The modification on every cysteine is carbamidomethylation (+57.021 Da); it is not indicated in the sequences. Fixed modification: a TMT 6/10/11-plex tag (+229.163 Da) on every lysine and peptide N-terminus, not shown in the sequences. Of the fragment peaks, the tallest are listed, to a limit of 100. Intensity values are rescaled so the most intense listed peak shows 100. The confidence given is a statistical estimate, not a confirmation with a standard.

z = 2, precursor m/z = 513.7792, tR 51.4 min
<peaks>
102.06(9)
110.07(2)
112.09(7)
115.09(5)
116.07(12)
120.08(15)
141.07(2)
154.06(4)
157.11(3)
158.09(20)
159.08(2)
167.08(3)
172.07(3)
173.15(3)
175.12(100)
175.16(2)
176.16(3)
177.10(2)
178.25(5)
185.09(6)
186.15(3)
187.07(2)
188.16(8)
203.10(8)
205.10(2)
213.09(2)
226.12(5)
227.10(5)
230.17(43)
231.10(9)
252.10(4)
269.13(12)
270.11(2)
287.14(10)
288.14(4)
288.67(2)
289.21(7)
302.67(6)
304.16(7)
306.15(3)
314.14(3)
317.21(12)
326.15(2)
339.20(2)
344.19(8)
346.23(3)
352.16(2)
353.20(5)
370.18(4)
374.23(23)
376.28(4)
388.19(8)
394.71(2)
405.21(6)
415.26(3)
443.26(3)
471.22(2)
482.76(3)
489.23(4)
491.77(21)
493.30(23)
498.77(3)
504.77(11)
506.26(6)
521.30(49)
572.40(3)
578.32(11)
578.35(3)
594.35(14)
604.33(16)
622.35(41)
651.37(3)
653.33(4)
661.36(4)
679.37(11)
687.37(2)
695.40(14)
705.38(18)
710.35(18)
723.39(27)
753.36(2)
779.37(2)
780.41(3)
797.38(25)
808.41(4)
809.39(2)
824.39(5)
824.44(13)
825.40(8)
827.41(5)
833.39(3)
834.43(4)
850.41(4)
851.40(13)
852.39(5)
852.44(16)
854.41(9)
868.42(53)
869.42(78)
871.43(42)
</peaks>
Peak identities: imm(E) (102.06); imm(R-NH3) (112.09); imm(F) (120.08); y1-H2O (157.11); y1-NH3 (158.09); y1 (175.12); int(GF-CO) (177.10); int(TT-H2O) (185.09); int(TT) (203.10); int(GF) (205.10); int(TE-H2O) (213.09); tag ion (230.17); int(TE) (231.10); y2-NH3 (287.14); int(GFT-H2O) (288.14); a1 (289.21); y2 (304.16); int(GFT) (306.15); b1 (317.21); a2 (346.23); b2 (374.23); y3-NH3 (388.19); y3 (405.21); y4-NH3 (489.23); a3 (493.30); parent-H2O++ (504.77); y4 (506.26); b3 (521.30); a4 (594.35); b4-H2O (604.33); b4 (622.35); y5 (653.33); a5 (695.40); b5-H2O (705.38); y6 (710.35); b5 (723.39); a6 (824.44); b6-H2O (834.43); b6 (852.44)
Peptide call: SGFTTER
How sure: very strong
Alternative assignments: none
Mass error: +9.1 ppm | Matched intensity: 56% | Cleavages seen: 6 of 6 | Taxon: Desulfitobacterium hafniense | Observed mass: 1025.544 Da | Residues whose order the peaks leave open: none

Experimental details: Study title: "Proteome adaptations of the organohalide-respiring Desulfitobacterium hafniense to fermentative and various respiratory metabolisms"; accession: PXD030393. Origin (species): Desulfitobacterium hafniense DCB-2. Sample conditions: strain: DCB-2; material: cells; extract: OFF-Gel peptide fraction; fraction: 07. Enzymatic digestion was performed using trypsin. Instrument and fragmentation method: Orbitrap Fusion Lumos, HCD.